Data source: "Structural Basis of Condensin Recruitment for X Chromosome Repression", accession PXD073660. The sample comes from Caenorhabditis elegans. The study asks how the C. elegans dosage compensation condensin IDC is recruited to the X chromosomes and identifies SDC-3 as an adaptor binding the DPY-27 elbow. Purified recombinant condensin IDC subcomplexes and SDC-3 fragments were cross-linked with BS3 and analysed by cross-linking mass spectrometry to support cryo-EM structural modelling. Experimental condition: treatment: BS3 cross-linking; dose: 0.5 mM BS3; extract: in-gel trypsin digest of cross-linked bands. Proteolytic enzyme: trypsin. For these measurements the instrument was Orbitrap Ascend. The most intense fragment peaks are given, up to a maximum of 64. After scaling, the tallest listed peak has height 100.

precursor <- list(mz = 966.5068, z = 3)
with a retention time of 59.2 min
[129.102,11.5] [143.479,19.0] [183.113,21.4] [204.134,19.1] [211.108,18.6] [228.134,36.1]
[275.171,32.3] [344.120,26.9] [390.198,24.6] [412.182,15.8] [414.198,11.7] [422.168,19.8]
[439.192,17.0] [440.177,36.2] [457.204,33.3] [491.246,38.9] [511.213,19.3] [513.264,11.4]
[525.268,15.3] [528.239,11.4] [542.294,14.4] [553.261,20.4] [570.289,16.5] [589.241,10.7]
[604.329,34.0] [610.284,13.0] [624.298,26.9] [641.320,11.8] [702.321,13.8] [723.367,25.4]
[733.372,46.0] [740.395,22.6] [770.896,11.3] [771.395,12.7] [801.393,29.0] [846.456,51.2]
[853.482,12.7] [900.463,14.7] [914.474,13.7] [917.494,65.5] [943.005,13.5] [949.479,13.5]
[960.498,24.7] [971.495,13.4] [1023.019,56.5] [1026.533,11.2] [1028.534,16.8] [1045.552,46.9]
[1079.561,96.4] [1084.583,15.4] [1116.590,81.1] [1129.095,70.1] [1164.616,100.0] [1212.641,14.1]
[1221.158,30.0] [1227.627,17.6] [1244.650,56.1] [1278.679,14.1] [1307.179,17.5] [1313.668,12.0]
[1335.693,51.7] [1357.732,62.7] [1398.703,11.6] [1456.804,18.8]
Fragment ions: 1164.616 y21²⁺, 1079.561 y19²⁺, 1116.590 y11, 1129.095 y20²⁺, 917.494 y9, 1357.732 y13, 1023.019 y18²⁺, 1244.650 y12, 1335.693 y25²⁺, 846.456 y8, 1045.552 y10, 733.372 y7, 491.246 y5, 440.177 b5-NH3, 228.134 b2, 604.329 y6, 457.204 b5, 275.171 y3, 1221.158 y22²⁺, 344.120 int(NGGD), 624.298 b7-NH3, 723.367 b8-NH3, 960.498 prec-H2O³⁺, 390.198 y4, 740.395 b8, 553.261 b6-NH3, 204.134 y2, 1456.804 y14, 211.108 b2-NH3, 1227.627 y12-NH3, 1307.179 y24²⁺, 439.192 b5-H2O, 1028.534 y10-NH3, 570.289 b6, 900.463 y9-NH3, 542.294 a6, 1212.641 y22-NH3²⁺, 1278.679 y23²⁺, 943.005 y17²⁺, 771.395 b14²⁺+i, 853.482 b9, 641.320 b7, 129.102 y1-H2O, 770.896 b14²⁺, 1026.533 b19²⁺, 589.241 int(C(+57.02)QDK(+57.02))
Ranking:
  LNGGDIAVLC(+57.02)QDK(+57.02)VLQAQALELTDAGK: 50%
  LNGGDIAVLC(+57.02)QD(+57.02)KVLQAQALELTDAGK: 20%
  something unlisted: 30%
Observed mass: 2896.499 Da